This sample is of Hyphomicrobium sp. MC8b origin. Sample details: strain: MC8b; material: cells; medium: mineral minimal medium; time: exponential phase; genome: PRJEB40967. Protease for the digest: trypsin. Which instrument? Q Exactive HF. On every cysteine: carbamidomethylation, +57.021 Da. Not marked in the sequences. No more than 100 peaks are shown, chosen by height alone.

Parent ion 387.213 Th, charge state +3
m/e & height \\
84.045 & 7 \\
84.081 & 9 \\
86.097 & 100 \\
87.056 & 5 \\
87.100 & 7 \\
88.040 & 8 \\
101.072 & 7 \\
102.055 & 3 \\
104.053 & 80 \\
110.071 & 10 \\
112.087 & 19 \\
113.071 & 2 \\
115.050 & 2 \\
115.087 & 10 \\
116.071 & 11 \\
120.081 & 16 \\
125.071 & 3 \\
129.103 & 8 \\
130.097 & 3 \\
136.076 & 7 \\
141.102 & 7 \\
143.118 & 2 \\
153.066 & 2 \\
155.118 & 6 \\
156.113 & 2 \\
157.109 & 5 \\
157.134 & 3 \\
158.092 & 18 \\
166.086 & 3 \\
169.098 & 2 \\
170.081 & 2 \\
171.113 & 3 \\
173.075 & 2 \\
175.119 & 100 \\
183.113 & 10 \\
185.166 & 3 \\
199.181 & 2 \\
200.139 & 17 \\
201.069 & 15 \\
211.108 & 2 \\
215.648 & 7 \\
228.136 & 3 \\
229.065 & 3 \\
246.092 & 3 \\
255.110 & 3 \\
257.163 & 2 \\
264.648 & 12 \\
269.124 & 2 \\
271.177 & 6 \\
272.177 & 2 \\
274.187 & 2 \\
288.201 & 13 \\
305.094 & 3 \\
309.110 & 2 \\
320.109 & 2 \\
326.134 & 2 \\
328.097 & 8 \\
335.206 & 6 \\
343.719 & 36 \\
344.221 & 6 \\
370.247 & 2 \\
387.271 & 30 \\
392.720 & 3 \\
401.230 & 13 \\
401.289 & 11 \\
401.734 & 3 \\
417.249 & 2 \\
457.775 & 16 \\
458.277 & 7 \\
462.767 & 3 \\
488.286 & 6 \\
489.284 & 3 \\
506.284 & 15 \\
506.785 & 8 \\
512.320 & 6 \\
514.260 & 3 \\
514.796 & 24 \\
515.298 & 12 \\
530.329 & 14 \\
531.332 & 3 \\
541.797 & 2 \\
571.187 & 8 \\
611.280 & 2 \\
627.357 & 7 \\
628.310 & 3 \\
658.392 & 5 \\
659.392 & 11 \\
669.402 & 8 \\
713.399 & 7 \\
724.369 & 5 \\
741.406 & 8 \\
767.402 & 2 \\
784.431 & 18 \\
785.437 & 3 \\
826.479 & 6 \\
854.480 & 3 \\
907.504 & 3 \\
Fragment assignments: y_1+ +R 175.119; y_2+ +I 288.201; y_3+ +L 401.289; y_4+ +E 530.329; y_5++ +R 343.719; y_6++ +D 401.230; y_7++ +L 457.775; y_8++ +N 514.796; b_2+ +MN 246.092; y_1-H2O+ 157.109; y_1-NH3+ 158.092; y_2-NH3+ 271.177; y_4-H2O+ 512.320; y_5-NH3+ 669.402; y_5-NH3++ 335.206; y_6-NH3+ 784.431; y_6-NH3++ 392.720; y_8-NH3++ 506.284; b_2-NH3+ 229.065; internal NL-CO 200.139; internal NL 228.136; internal LDRE 514.260; immonium E-H2O 84.045; immonium L/I 86.097; immonium N 87.056; immonium D 88.040; immonium E 102.055; immonium M 104.053; immonium R-NH3 112.087; immonium L/I isotope 87.100; y_5++ isotope 344.221; y_6++ isotope 401.734; y_7++ isotope 458.277; y_8-NH3++ isotope 506.785; y_8++ isotope 515.298; y_4+ isotope 531.332; y_6-NH3+ isotope 785.437
Peptide call: MNLDRELIR
Confidence: 99%
PTMs: none; Molecular formula: C48H86N16O15S; Monoisotopic mass: 1158.6179 Da; Explained intensity: 66%; Bonds covered: 8 of 8; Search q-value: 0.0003; Residues the ladder does not order: none